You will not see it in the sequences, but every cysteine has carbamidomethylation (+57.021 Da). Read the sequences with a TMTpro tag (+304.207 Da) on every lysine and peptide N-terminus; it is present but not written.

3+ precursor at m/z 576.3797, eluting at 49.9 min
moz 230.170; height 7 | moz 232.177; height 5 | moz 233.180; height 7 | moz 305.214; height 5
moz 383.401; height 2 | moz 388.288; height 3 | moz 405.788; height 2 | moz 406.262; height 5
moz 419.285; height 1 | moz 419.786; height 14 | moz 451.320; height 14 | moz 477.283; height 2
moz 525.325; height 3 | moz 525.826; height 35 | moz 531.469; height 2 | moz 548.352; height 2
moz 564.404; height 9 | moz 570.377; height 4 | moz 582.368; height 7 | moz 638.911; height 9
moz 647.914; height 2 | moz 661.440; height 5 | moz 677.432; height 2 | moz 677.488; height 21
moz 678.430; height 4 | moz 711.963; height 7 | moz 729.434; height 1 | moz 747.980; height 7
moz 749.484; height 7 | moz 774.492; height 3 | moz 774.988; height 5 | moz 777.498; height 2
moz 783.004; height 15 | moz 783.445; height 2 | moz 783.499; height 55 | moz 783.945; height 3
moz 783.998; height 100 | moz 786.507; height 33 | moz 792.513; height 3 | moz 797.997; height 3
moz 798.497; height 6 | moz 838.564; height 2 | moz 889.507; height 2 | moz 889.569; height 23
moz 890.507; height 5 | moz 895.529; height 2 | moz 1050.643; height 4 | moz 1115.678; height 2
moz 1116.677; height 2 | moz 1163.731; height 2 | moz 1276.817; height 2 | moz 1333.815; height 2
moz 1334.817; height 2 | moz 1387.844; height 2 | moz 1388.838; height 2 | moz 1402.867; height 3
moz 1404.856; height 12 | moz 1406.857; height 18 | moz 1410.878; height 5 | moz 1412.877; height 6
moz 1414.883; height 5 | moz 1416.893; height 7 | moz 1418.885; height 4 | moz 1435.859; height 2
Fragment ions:
mz,ion
451.320,y1 +K
564.404,y2 +L
677.488,y3 +I
792.513,y4 +D
889.569,y5 +P
661.440,y6(2+) +K
406.262,b1 +T
838.564,b2 +K
419.786,b2(2+)
1050.643,b4 +PD
525.826,b4(2+)
1163.731,b5 +I
582.368,b5(2+)
1276.817,b6 +L
638.911,b6(2+)
570.377,prec-18(3+)
305.214,intact tag
Candidate sequences:
#1 TKPDILK (confidence 0.99)
Modifications: only the fixed ones
Formula: C61[13C]21H142N12[15N]6O20
Calculated mass: 1726.1174 Da
Mass error: -0.1 ppm
Intensity explained: 30%
Cleavages seen: 6 of 6
Protein: Protein zyg-11 homolog B (Zyg11b, Q3UFS0)
Residues: 358-364
Organism: Mus musculus

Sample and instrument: Sample from Mus musculus. For digestion, trypsin was used. Frag. method: HCD.